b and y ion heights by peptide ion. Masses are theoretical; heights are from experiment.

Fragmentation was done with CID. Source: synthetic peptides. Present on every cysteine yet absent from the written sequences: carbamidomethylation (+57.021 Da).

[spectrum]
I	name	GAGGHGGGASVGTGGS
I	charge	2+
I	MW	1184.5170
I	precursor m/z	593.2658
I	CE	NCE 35
Mz 186.09 Int 5 b3,
Mz 220.09 Int 37 y3,
Mz 243.11 Int 9 b4,
Mz 321.14 Int 75 y4,
Mz 355.15 Int 19 b10++,
Mz 378.16 Int 415 y5,
Mz 380.17 Int 51 b5,
Mz 404.69 Int 11 b11++,
Mz 437.19 Int 31 b6,
Mz 472.22 Int 4 y12++,
Mz 477.23 Int 275 y6,
Mz 483.72 Int 173 b13++,
Mz 494.21 Int 189 b7,
Mz 500.73 Int 31 y13++,
Mz 512.23 Int 248 b14++,
Mz 529.24 Int 161 y14++,
Mz 540.74 Int 396 b15++,
Mz 551.23 Int 38 b8,
Mz 564.26 Int 208 y7,
Mz 622.27 Int 221 b9,
Mz 635.30 Int 29 y8,
Mz 692.32 Int 42 y9,
Mz 709.30 Int 276 b10,
Mz 749.34 Int 17 y10,
Mz 806.36 Int 49 y11,
Mz 808.37 Int 1000 b11,
Mz 865.39 Int 249 b12,
Mz 943.42 Int 7 y12,
Mz 966.44 Int 393 b13,
Mz 1023.46 Int 64 b14,
Mz 1057.47 Int 3 y14,
Mz 1080.48 Int 10 b15

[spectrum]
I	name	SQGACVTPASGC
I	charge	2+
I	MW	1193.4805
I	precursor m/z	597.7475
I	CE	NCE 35
Mz 179.05 Int 21 y1,
Mz 216.10 Int 22 b2,
Mz 236.07 Int 48 y2,
Mz 273.12 Int 20 b3,
Mz 323.10 Int 136 y3,
Mz 344.16 Int 49 b4,
Mz 394.14 Int 44 y4,
Mz 491.19 Int 1000 y5,
Mz 504.19 Int 47 b5,
Mz 592.24 Int 675 y6,
Mz 603.26 Int 100 b6,
Mz 691.31 Int 43 y7,
Mz 704.30 Int 788 b7,
Mz 801.36 Int 23 b8,
Mz 851.34 Int 156 y8,
Mz 872.39 Int 163 b9,
Mz 922.38 Int 8 y9,
Mz 959.43 Int 110 b10,
Mz 979.40 Int 12 y10,
Mz 1016.45 Int 49 b11,
Mz 1107.46 Int 2 y11

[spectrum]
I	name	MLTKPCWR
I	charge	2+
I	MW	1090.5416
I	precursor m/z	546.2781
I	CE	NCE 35
Mz 175.12 Int 22 y1,
Mz 245.13 Int 61 b2,
Mz 286.17 Int 7 b5++,
Mz 309.64 Int 19 y4++,
Mz 346.18 Int 97 b3,
Mz 361.20 Int 24 y2,
Mz 366.18 Int 1 b6++,
Mz 373.69 Int 74 y5++,
Mz 424.22 Int 242 y6++,
Mz 459.22 Int 26 b7++,
Mz 474.27 Int 24 b4,
Mz 480.76 Int 101 y7++,
Mz 521.23 Int 21 y3,
Mz 571.33 Int 6 b5,
Mz 618.28 Int 1000 y4,
Mz 731.36 Int 8 b6,
Mz 746.38 Int 131 y5,
Mz 847.42 Int 299 y6,
Mz 917.44 Int 17 b7,
Mz 960.51 Int 19 y7

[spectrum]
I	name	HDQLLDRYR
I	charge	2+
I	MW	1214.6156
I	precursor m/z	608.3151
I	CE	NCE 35
Mz 175.12 Int 14 y1,
Mz 247.62 Int 18 b4++,
Mz 253.09 Int 78 b2,
Mz 304.16 Int 8 b5++,
Mz 305.16 Int 6 y4++,
Mz 338.18 Int 101 y2,
Mz 361.68 Int 4 b6++,
Mz 361.70 Int 4 y5++,
Mz 381.15 Int 37 b3,
Mz 418.24 Int 18 y6++,
Mz 482.27 Int 1000 y7++,
Mz 494.24 Int 528 b4,
Mz 494.28 Int 528 y3,
Mz 521.26 Int 32 b8++,
Mz 539.79 Int 81 y8++,
Mz 607.32 Int 1 b5,
Mz 722.35 Int 495 b6,
Mz 722.39 Int 495 y5,
Mz 835.48 Int 19 y6,
Mz 878.45 Int 30 b7,
Mz 963.54 Int 26 y7,
Mz 1041.51 Int 62 b8,
Mz 1078.56 Int 6 y8

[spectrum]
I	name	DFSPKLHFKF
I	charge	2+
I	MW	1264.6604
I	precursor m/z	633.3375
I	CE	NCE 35
Mz 263.10 Int 155 b2,
Mz 288.14 Int 5 b5++,
Mz 294.18 Int 151 y2,
Mz 346.20 Int 4 y5++,
Mz 350.13 Int 79 b3,
Mz 410.25 Int 16 y6++,
Mz 413.22 Int 87 b7++,
Mz 441.25 Int 167 y3,
Mz 447.19 Int 7 b4,
Mz 458.77 Int 20 y7++,
Mz 486.75 Int 115 b8++,
Mz 550.80 Int 823 b9++,
Mz 575.82 Int 1000 y9++,
Mz 578.31 Int 192 y4,
Mz 688.37 Int 82 b6,
Mz 691.39 Int 95 y5,
Mz 819.49 Int 56 y6,
Mz 825.43 Int 353 b7,
Mz 916.54 Int 489 y7,
Mz 972.49 Int 361 b8,
Mz 1003.57 Int 144 y8,
Mz 1100.59 Int 17 b9,
Mz 1150.64 Int 1 y9

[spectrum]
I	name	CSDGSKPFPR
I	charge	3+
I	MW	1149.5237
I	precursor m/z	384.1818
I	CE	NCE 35
Mz 175.12 Int 21 y1,
Mz 248.07 Int 93 b2,
Mz 258.65 Int 489 y4++,
Mz 272.17 Int 162 y2,
Mz 318.13 Int 61 b6++,
Mz 322.70 Int 39 y5++,
Mz 363.10 Int 73 b3,
Mz 366.21 Int 127 y6++,
Mz 394.72 Int 407 y7++,
Mz 419.24 Int 54 y3,
Mz 420.12 Int 27 b4,
Mz 440.19 Int 69 b8++,
Mz 452.24 Int 1000 y8++,
Mz 488.71 Int 5 b9++,
Mz 495.75 Int 419 y9++,
Mz 507.15 Int 55 b5,
Mz 516.29 Int 500 y4,
Mz 635.25 Int 38 b6,
Mz 644.39 Int 2 y5,
Mz 731.42 Int 1 y6,
Mz 732.30 Int 1 b7,
Mz 879.37 Int 1 b8

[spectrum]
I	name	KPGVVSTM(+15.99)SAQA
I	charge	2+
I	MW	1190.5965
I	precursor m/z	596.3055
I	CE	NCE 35
Mz 218.11 Int 100 y2,
Mz 226.15 Int 33 b2,
Mz 283.18 Int 3 b3,
Mz 289.15 Int 16 y3,
Mz 335.20 Int 1 b7++,
Mz 376.18 Int 24 y4,
Mz 382.24 Int 142 b4,
Mz 408.72 Int 6 b8++,
Mz 452.23 Int 9 b9++,
Mz 481.31 Int 171 b5,
Mz 487.75 Int 110 b10++,
Mz 523.22 Int 39 y5,
Mz 551.78 Int 1000 b11++,
Mz 568.35 Int 53 b6,
Mz 624.27 Int 24 y6,
Mz 669.39 Int 39 b7,
Mz 711.30 Int 62 y7,
Mz 810.37 Int 100 y8,
Mz 816.43 Int 116 b8,
Mz 903.46 Int 69 b9,
Mz 909.43 Int 4 y9,
Mz 966.46 Int 34 y10,
Mz 974.50 Int 866 b10,
Mz 1063.51 Int 11 y11,
Mz 1102.56 Int 3 b11

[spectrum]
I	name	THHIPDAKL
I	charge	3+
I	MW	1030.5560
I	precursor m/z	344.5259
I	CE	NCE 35
Mz 120.06 Int 1 b2++,
Mz 130.60 Int 2 y2++,
Mz 132.10 Int 22 y1,
Mz 166.12 Int 1 y3++,
Mz 188.59 Int 11 b3++,
Mz 223.63 Int 13 y4++,
Mz 239.11 Int 68 b2,
Mz 245.13 Int 105 b4++,
Mz 260.20 Int 7 y2,
Mz 272.16 Int 1000 y5++,
Mz 293.66 Int 19 b5++,
Mz 328.70 Int 88 y6++,
Mz 331.23 Int 87 y3,
Mz 351.17 Int 68 b6++,
Mz 376.17 Int 489 b3,
Mz 386.69 Int 9 b7++,
Mz 397.23 Int 37 y7++,
Mz 446.26 Int 65 y4,
Mz 450.74 Int 77 b8++,
Mz 465.76 Int 81 y8++,
Mz 489.26 Int 259 b4,
Mz 543.31 Int 364 y5,
Mz 586.31 Int 1 b5,
Mz 656.40 Int 3 y6,
Mz 701.34 Int 12 b6,
Mz 772.37 Int 4 b7,
Mz 793.46 Int 1 y7

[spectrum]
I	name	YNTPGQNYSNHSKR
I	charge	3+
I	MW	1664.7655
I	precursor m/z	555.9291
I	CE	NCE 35
Mz 175.12 Int 12 y1,
Mz 195.63 Int 1 y3++,
Mz 264.16 Int 3 y4++,
Mz 278.11 Int 241 b2,
Mz 303.21 Int 3 y2,
Mz 321.18 Int 3 y5++,
Mz 364.69 Int 6 y6++,
Mz 379.16 Int 166 b3,
Mz 390.25 Int 6 y3,
Mz 446.23 Int 18 y7++,
Mz 476.21 Int 6 b4,
Mz 503.25 Int 21 y8++,
Mz 527.30 Int 13 y4,
Mz 533.24 Int 20 b5,
Mz 567.28 Int 70 y9++,
Mz 595.79 Int 54 y10++,
Mz 638.77 Int 3 b11++,
Mz 641.35 Int 6 y5,
Mz 644.31 Int 1000 y11++,
Mz 661.29 Int 4 b6,
Mz 682.29 Int 3 b12++,
Mz 694.84 Int 867 y12++,
Mz 728.38 Int 13 y6,
Mz 746.33 Int 12 b13++,
Mz 751.86 Int 90 y13++,
Mz 775.34 Int 3 b7,
Mz 891.44 Int 2 y7,
Mz 938.40 Int 1 b8,
Mz 1005.49 Int 1 y8,
Mz 1025.43 Int 1 b9,
Mz 1133.54 Int 1 y9,
Mz 1139.48 Int 1 b10,
Mz 1287.62 Int 1 y11

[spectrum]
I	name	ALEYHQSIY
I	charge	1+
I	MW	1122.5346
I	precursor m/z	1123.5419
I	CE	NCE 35
Mz 314.17 Int 1 b3,
Mz 382.20 Int 1 y3,
Mz 477.23 Int 7 b4,
Mz 510.26 Int 19 y4,
Mz 614.29 Int 232 b5,
Mz 647.31 Int 121 y5,
Mz 742.35 Int 559 b6,
Mz 810.38 Int 140 y6,
Mz 829.38 Int 456 b7,
Mz 939.42 Int 41 y7,
Mz 942.47 Int 1000 b8,
Mz 1052.50 Int 5 y8